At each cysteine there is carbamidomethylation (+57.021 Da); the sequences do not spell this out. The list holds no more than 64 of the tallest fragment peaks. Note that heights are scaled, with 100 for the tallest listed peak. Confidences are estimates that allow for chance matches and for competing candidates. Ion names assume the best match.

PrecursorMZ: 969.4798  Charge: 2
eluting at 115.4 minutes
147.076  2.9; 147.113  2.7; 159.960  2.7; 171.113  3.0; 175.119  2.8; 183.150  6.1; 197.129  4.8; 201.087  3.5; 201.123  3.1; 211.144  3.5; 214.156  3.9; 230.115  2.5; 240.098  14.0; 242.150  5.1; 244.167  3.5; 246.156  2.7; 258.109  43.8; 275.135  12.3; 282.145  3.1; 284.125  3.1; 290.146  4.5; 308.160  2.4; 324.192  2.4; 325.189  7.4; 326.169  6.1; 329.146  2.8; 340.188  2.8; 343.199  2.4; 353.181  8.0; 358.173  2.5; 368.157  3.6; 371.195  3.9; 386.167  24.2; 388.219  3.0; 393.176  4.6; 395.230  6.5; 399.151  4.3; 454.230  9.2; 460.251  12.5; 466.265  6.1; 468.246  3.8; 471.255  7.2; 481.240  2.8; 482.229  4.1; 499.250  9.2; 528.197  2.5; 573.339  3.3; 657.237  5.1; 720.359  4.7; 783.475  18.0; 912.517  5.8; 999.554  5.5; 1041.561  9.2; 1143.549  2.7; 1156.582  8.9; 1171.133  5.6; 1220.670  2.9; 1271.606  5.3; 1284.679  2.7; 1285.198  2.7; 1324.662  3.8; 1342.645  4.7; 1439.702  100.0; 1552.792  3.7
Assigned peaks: 290.146 = y2 +RD, 460.251 = y4 +GI, 573.339 = y5 +I, 783.475 = y7 +PI, 912.517 = y8 +E, 1041.561 = y9 +E, 1156.582 = y10 +D, 1271.606 = y11 +D, 1342.645 = y12 +A, 1439.702 = y13 +P, 720.359 = y13 2+, 1552.792 = y14 +I, 258.109 = b3 +GAE, 386.167 = b4 +Q, 499.250 = b5 +I, 1324.662 = y12-H2O, 240.098 = b3-H2O, 368.157 = b4-H2O, 481.240 = b5-H2O, 482.229 = b5-NH3, 230.115 = a3, 358.173 = a4, 471.255 = a5, 171.113 = int(IG), 183.150 = int(IP-CO), 201.087 = int(AE), 211.144 = int(IP), 214.156 = int(QI-CO), 242.150 = int(QI), 284.125 = int(PAD), 329.146 = int(AEQ), 340.188 = int(EPI), 353.181 = int(EQI-H2O), 371.195 = int(EQI), 399.151 = int(PADD), 468.246 = int(EQIP), 528.197 = int(PADDE), 657.237 = int(PADDEE)
Best hit: GAEQIPADDEEPIIGIRD (0.99)
Elemental formula: C82H132N22O32
Calculated monoisotopic mass: 1936.9378 Da
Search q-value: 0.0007
Source protein: Systemic RNA interference defective protein 5 (sid-5, Q19443)
Residues: 50-67

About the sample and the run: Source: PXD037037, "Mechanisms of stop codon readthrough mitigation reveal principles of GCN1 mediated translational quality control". Organisms in this study: Caenorhabditis elegans and Homo sapiens. Peptides were generated by digestion with trypsin. MS instrument: Q Exactive HF | fragmentation: HCD.